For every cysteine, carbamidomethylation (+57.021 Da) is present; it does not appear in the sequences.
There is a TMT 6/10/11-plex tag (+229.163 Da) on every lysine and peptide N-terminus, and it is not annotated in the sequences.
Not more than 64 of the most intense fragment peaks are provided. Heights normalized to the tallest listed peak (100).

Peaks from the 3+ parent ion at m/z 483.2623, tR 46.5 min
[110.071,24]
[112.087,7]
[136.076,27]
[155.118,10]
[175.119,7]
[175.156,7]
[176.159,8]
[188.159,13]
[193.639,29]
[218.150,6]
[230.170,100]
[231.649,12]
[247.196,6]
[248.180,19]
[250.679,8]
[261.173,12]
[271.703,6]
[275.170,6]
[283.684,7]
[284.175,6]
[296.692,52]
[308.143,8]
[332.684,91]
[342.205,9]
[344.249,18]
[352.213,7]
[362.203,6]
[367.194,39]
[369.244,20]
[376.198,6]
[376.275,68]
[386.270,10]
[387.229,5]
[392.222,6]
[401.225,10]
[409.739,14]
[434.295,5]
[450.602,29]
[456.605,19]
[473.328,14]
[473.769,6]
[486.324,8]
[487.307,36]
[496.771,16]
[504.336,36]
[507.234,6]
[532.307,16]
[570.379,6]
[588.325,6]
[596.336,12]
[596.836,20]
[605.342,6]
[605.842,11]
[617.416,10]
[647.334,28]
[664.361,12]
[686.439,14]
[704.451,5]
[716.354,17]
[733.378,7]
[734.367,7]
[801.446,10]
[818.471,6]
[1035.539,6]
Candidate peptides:
#1 RYDS[Phospho]LQK, probability 99%
Modifications: phosphorylation on S4
Molecular formula: C55[13C]8H105N14[15N]2O20P
Calculated monoisotopic mass: 1446.7638 Da
Precursor error: +0.9 ppm
Cleavages seen: 6 of 6
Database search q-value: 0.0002
From protein: Centrosomal protein of 85 kDa (CEP85, Q6P2H3)
Position in protein: 575-581
Species: Homo sapiens
Precursor neutral mass: 1446.765 Da
Fragment assignments:
immonium R-NH3	112.087
immonium Y	136.076
b1^2	193.639
whole tag	230.170
b2^2	275.170
b3^2	332.684
b4-H3PO4^2	367.194
y1	376.275
b1	386.270
precursor-H3PO4^3	450.602
y2-H2O	486.324
y2-NH3	487.307
y2	504.336
b2-NH3	532.307
y3	617.416
b3-NH3	647.334
b3	664.361
y4-H3PO4	686.439
b4-H3PO4	733.378

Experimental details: Sample source (organism): Homo sapiens. Conditions of this sample: material: biliary tract cancer cells; strain: KKU-213; time: 30 min; extract: Fe(III)-IMAC phosphopeptide enrichment. Enzymatic digestion was performed using trypsin. For these measurements the instrument was Q Exactive.